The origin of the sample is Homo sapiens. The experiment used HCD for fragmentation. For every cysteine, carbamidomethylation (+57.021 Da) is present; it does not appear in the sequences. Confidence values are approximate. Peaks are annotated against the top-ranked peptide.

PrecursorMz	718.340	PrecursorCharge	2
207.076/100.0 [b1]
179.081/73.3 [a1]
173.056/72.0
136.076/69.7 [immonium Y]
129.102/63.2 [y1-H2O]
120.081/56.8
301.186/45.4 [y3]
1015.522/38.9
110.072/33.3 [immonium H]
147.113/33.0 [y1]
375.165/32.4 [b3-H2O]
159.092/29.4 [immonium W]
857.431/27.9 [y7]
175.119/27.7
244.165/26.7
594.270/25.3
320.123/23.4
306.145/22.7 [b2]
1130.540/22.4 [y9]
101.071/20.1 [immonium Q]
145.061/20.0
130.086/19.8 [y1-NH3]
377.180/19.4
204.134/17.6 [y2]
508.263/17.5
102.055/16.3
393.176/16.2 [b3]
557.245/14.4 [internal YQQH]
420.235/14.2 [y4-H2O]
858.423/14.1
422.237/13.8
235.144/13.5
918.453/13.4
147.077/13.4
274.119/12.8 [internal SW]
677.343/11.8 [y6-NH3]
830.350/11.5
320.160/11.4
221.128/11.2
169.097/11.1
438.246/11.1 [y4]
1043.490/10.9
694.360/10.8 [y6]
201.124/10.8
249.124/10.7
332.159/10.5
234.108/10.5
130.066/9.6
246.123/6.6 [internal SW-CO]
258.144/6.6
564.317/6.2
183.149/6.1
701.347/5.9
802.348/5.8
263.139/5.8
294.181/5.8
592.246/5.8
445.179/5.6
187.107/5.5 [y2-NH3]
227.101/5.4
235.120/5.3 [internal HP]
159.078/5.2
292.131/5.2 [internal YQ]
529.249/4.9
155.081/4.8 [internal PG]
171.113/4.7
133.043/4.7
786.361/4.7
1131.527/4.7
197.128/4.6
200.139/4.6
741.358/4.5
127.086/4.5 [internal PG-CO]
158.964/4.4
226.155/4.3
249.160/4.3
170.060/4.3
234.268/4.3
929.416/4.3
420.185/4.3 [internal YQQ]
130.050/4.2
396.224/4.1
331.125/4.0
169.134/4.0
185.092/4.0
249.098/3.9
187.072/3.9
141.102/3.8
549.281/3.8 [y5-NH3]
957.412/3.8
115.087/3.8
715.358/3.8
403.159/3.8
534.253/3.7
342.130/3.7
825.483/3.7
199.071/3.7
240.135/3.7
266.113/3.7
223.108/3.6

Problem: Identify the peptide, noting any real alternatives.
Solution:
1) [Carbamyl]-YVSWYQQHPGK 0.99

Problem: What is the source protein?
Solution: Immunoglobulin lambda variable 2-8 (IGLV2-8, P01709), residues 53 to 63 (shared; other genes: 2).

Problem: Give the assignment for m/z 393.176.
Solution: The peak at m/z 393.176 is the ion b3, which here means the first 3 residues (YVS), charge 1+.